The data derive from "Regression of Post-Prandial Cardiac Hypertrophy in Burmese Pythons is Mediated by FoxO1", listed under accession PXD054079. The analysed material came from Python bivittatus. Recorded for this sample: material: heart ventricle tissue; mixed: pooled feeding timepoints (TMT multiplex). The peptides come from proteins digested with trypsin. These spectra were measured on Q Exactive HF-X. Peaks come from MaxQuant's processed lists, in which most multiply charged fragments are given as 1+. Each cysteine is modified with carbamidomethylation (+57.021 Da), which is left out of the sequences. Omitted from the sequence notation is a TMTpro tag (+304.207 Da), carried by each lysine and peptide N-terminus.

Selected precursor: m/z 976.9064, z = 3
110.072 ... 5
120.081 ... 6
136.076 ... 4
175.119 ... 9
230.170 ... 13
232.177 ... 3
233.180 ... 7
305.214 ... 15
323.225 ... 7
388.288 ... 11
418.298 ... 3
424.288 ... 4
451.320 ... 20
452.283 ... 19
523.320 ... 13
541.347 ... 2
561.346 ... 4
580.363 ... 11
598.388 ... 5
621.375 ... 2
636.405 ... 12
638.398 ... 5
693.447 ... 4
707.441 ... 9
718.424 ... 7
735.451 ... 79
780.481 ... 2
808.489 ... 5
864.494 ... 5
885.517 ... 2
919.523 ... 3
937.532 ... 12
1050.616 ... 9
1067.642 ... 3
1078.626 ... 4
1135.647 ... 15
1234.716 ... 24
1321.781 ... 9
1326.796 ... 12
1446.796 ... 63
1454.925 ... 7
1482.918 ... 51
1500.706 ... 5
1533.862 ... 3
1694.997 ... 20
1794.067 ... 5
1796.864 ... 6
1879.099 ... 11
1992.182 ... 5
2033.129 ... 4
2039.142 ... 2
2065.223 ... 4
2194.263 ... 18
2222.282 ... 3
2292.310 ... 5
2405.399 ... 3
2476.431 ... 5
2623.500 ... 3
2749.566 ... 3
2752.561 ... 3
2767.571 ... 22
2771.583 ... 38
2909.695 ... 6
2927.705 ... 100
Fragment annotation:
175.119: y1 +R
541.347: y5
638.398: y6 +P
735.451: y7 +P
864.494: y8 +E
1078.626: y10 +TL
1135.647: y11 +G
1234.716: y12 +V
1446.796: y14 +PD
1879.099: y15 +K
1992.182: y16 +L
2222.282: y18 +TE
452.283: b1 +F
523.320: b2 +A
636.405: b3 +L
707.441: b4 +A
808.489: b5 +T
937.532: b6 +E
1050.616: b7 +L
1482.918: b8 +K
1694.997: b10 +PD
1794.067: b11 +V
2065.223: b14 +GTL
2194.263: b15 +E
621.375: y6-NH3
718.424: y7-NH3
919.523: b6-H2O
424.288: a1
1454.925: a8
561.346: int PPPGIV
120.081: imm F
305.214: cleaved tag
Top candidate: FALATELKPDVGTLEPPPGIVR
How sure: high
Elemental formula: C123[13C]14H224N28[15N]4O37 | Theoretical neutral mass: 2927.6981 Da | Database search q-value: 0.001 | From protein: Unconventional myosin-XVIIIb (MYO18B, A0A9F3QTZ1) | Location: 116-137 | Neutral mass: 2927.697 Da